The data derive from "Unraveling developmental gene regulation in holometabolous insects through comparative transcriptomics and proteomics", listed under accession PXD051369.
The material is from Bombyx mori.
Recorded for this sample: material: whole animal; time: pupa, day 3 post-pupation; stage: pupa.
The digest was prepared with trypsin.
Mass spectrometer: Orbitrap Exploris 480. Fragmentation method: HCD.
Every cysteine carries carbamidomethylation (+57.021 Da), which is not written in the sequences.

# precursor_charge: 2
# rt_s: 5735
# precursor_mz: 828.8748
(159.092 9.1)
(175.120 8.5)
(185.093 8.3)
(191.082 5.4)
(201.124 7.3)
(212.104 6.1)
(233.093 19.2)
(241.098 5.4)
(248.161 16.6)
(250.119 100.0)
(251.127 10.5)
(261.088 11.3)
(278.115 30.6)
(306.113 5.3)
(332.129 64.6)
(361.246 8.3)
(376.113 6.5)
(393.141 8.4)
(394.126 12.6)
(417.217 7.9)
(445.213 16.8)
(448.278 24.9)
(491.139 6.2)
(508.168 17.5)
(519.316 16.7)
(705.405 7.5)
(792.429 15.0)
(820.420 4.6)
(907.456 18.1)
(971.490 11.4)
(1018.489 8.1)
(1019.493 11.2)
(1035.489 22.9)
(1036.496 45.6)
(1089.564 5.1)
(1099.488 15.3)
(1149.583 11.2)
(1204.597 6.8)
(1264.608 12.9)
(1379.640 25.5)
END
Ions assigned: 159.09 imm W; 201.12 int. SL; 248.16 y2+; 250.12 a2+; 261.09 b2-NH3+; 278.12 b2+; 361.25 y3+; 376.11 b3-NH3+; 393.14 b3+; 394.13 int. YDD; 448.28 y4+; 491.14 b4-NH3+; 508.17 b4+; 519.32 y5+; 792.43 y7+; 907.46 y8+; 1018.49 y9-H2O+; 1036.50 y9+; 1149.58 y10+; 1264.61 y11+; 1379.64 y12+
Call: NYDDIEDSWASLTK - 99%
Formula: C72H105N17O28; Matched intensity: 63%; From protein: Alpha-galactosidase (692881, Q2F5Z9); Residues: 213-226; Protein's organism: Bombyx mori; Precursor neutral mass: 1655.735 Da; Stretches of unproven order: N1-Y2, S8-W9, T13-K14